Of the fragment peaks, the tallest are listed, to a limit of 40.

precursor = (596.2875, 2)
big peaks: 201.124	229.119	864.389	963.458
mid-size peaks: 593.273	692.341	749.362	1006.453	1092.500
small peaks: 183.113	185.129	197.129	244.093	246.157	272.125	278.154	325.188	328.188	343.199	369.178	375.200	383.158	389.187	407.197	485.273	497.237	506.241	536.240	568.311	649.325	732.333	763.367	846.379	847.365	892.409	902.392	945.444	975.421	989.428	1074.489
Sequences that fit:
* VEVN[Deamidated]GVSMEAR | 99%
Error: +0.3 ppm | From protein: Urea amidolyase (DUR1,2, P32528) | Taxon: Saccharomyces cerevisiae | Measured neutral mass: 1190.560 Da | Residues whose order the peaks leave open: A10-R11
Annotation: 864.389 -> y8, 963.458 -> y9, 229.119 -> b2, 201.124 -> a2, 593.273 -> y5, 749.362 -> y7, 692.341 -> y6, 1092.500 -> y10, 246.157 -> y2, 945.444 -> y9-H2O, 847.365 -> y8-NH3, 506.241 -> y4, 1074.489 -> y10-H2O, 272.125 -> int(VN[Deamidated]G), 846.379 -> y8-H2O, 732.333 -> y7-NH3, 375.200 -> y3, 328.188 -> b3

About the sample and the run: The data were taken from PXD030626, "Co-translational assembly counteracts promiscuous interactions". The sample was prepared from Saccharomyces cerevisiae. Sample conditions: material: affinity pull-down eluate. Proteins were digested with trypsin. The measurements were made on Orbitrap Fusion Lumos. Processing: isotope clusters collapsed and converted to charge 1; other peaks left as measured.